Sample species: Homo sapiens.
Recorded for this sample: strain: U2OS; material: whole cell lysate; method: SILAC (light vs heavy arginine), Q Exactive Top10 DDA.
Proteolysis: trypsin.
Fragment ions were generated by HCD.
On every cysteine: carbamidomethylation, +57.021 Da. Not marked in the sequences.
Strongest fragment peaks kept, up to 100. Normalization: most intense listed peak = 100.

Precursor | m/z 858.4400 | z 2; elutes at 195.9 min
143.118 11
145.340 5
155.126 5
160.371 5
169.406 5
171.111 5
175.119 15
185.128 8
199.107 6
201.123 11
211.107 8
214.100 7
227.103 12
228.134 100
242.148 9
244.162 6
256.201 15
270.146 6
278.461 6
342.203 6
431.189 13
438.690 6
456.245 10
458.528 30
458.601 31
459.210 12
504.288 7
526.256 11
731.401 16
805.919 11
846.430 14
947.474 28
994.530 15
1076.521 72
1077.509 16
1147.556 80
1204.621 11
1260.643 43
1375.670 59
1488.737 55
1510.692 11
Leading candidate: VQLDLAETDLSQ[+0.9840]GVAR
Est. probability: 0.99
Lower-ranked matches: nothing close
Modifications: deamidation on Q12
Monoisotopic mass: 1714.8737 Da
Mass error: -4.8 ppm
Protein match: Extended synaptotagmin-1 (ESYT1, Q9BSJ8)
Location: 1076-1091
Marked peaks:
* 175.119 = y1
* 731.401 = y7
* 846.430 = y8
* 947.474 = y9
* 1076.521 = y10
* 1147.556 = y11
* 1260.643 = y12
* 1375.670 = y13
* 228.134 = b2
* 456.245 = b4
* 211.107 = b2-NH3
* 143.118 = internal VA-CO
* 171.111 = internal VA
* 185.128 = internal LA
* 201.123 = internal LS
* 242.148 = internal QL
* 342.203 = internal LDL
* 459.210 = internal ETDL